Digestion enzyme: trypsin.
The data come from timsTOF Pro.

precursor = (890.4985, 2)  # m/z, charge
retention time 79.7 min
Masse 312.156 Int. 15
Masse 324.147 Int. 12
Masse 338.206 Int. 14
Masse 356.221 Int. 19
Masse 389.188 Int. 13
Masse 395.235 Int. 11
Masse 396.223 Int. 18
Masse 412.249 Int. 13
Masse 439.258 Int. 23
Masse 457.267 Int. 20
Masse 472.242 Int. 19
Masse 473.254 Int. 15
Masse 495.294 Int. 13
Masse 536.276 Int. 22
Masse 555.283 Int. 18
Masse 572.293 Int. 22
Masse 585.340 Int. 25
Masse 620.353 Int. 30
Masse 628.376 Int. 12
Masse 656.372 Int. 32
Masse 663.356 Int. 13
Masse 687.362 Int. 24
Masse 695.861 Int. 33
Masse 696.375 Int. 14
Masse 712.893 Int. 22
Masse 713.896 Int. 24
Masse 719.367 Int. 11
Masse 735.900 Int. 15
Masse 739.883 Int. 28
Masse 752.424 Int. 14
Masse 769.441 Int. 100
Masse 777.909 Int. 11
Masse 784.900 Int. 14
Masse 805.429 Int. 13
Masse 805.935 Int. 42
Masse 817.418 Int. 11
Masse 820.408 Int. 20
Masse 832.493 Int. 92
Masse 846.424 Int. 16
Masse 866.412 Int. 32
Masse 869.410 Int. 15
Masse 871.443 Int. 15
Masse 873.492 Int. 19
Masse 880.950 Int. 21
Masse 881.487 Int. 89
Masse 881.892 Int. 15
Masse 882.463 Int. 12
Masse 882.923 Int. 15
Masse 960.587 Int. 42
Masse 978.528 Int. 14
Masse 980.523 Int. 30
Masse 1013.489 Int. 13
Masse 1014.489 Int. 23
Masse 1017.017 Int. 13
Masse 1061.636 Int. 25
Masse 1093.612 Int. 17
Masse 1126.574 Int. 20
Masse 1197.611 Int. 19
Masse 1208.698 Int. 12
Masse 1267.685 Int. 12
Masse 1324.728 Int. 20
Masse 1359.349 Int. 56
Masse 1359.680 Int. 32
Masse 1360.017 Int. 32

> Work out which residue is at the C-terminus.
Serine (S)

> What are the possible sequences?
* ELLTDFTKPLQIKFS (99%)

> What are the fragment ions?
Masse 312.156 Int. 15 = none
Masse 324.147 Int. 12 = none
Masse 338.206 Int. 14 = b3-H2O
Masse 356.221 Int. 19 = b3
Masse 389.188 Int. 13 = none
Masse 395.235 Int. 11 = none
Masse 396.223 Int. 18 = none
Masse 412.249 Int. 13 = none
Masse 439.258 Int. 23 = b4-H2O
Masse 457.267 Int. 20 = b4
Masse 472.242 Int. 19 = none
Masse 473.254 Int. 15 = none
Masse 495.294 Int. 13 = none
Masse 536.276 Int. 22 = none
Masse 555.283 Int. 18 = none
Masse 572.293 Int. 22 = b5
Masse 585.340 Int. 25 = none
Masse 620.353 Int. 30 = none
Masse 628.376 Int. 12 = none
Masse 656.372 Int. 32 = none
Masse 663.356 Int. 13 = none
Masse 687.362 Int. 24 = none
Masse 695.861 Int. 33 = none
Masse 696.375 Int. 14 = none
Masse 712.893 Int. 22 = y12++
Masse 713.896 Int. 24 = none
Masse 719.367 Int. 11 = b6
Masse 735.900 Int. 15 = none
Masse 739.883 Int. 28 = none
Masse 752.424 Int. 14 = none
Masse 769.441 Int. 100 = y13++
Masse 777.909 Int. 11 = none
Masse 784.900 Int. 14 = none
Masse 805.429 Int. 13 = none
Masse 805.935 Int. 42 = none
Masse 817.418 Int. 11 = none
Masse 820.408 Int. 20 = b7
Masse 832.493 Int. 92 = y7
Masse 846.424 Int. 16 = none
Masse 866.412 Int. 32 = none
Masse 869.410 Int. 15 = none
Masse 871.443 Int. 15 = none
Masse 873.492 Int. 19 = none
Masse 880.950 Int. 21 = none
Masse 881.487 Int. 89 = prec-H2O++
Masse 881.892 Int. 15 = none
Masse 882.463 Int. 12 = none
Masse 882.923 Int. 15 = none
Masse 960.587 Int. 42 = y8
Masse 978.528 Int. 14 = none
Masse 980.523 Int. 30 = none
Masse 1013.489 Int. 13 = none
Masse 1014.489 Int. 23 = none
Masse 1017.017 Int. 13 = none
Masse 1061.636 Int. 25 = y9
Masse 1093.612 Int. 17 = none
Masse 1126.574 Int. 20 = none
Masse 1197.611 Int. 19 = none
Masse 1208.698 Int. 12 = y10
Masse 1267.685 Int. 12 = none
Masse 1324.728 Int. 20 = none
Masse 1359.349 Int. 56 = none
Masse 1359.680 Int. 32 = none
Masse 1360.017 Int. 32 = none